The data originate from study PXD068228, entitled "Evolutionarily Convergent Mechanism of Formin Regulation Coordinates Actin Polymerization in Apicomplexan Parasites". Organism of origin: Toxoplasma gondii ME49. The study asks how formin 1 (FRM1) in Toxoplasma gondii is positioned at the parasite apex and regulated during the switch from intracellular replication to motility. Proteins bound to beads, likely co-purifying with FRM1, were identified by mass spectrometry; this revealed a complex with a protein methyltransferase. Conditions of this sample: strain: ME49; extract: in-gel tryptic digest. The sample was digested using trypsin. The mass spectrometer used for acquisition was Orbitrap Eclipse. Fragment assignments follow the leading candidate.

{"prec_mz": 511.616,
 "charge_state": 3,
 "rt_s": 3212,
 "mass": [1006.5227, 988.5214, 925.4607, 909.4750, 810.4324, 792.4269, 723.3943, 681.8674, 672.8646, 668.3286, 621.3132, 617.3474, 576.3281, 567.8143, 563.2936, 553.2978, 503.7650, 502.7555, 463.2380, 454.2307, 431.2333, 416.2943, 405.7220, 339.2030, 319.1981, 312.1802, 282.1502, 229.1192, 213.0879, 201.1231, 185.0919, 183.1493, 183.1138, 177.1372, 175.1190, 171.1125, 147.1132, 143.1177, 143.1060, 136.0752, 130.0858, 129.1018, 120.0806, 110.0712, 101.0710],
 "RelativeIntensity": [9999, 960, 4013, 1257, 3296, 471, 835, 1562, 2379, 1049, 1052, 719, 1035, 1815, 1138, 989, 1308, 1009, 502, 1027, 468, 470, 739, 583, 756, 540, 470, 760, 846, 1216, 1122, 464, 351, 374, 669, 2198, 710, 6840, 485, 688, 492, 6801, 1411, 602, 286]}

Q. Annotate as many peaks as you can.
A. 120.0806 is imm(F), 129.1018 is y1-H2O, 130.0858 is y1-NH3, 143.1177 is a2, 147.1132 is y1, 171.1125 is b2, 201.1231 is y2-NH3, 229.1192 is internal VE, 319.1981 is y3, 339.2030 is internal PGAL, 454.2307 is internal PGALD, 503.7650 is y10 2+, 553.2978 is y5, 567.8143 is y11 2+, 617.3474 is y12 2+, 668.3286 is y6, 672.8646 is y13-H2O 2+, 681.8674 is y13 2+, 909.4750 is y9, 988.5214 is y10-H2O, 1006.5227 is y10

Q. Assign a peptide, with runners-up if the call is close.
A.
  AVEVKPGALDSFTAK, 99%